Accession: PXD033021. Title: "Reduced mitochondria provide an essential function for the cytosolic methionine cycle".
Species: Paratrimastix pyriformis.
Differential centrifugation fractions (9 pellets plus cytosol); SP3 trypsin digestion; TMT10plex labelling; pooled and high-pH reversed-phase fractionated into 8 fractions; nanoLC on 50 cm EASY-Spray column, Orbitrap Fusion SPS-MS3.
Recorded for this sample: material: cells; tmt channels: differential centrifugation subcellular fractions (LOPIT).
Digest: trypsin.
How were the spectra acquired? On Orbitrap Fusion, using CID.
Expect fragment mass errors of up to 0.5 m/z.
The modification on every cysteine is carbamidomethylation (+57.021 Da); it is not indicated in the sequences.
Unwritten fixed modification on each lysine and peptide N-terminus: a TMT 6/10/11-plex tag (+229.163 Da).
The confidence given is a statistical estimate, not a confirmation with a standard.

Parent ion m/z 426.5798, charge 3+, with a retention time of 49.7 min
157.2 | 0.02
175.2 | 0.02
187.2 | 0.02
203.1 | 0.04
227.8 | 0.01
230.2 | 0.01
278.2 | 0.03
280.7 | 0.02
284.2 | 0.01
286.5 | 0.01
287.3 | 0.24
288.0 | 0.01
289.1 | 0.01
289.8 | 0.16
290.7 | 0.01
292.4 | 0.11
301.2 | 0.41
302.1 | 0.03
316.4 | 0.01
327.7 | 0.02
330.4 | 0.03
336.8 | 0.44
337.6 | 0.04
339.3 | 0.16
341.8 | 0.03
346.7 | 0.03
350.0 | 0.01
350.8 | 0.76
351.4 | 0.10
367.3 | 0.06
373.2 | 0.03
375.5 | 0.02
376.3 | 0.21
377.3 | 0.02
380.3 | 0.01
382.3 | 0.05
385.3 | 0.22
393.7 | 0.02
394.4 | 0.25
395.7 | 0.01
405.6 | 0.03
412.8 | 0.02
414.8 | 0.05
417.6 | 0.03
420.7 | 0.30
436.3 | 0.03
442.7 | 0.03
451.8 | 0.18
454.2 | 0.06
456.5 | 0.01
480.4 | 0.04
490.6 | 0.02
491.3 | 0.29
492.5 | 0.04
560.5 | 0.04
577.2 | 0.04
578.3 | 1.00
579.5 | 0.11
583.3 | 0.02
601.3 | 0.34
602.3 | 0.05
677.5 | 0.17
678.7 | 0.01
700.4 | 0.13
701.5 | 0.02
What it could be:
- HSFVSDK, 99%
Formula: C52[13C]8H94N12[15N]2O16 | Theoretical neutral mass: 1276.7181 Da | Share of listed intensity explained: 75% | Bonds covered: 6 of 6 | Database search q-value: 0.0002 | Organism: Paratrimastix pyriformis
Fragment ions: 376.3 (y1), 491.3 (y2), 578.3 (y3), 289.8 (y3++), 677.5 (y4), 367.3 (b1), 454.2 (b2), 601.3 (b3), 301.2 (b3++), 700.4 (b4), 350.8 (b4++), 394.4 (b5++), 451.8 (b6++), 436.3 (b2-H2O), 292.4 (b3-H2O++), 385.3 (b5-H2O++), 339.3 (a1 or y4++), 420.7 (p-H2O+++), 377.3 (y1 13C), 492.5 (y2 13C), 579.5 (y3 13C), 602.3 (b3 13C), 701.5 (b4 13C)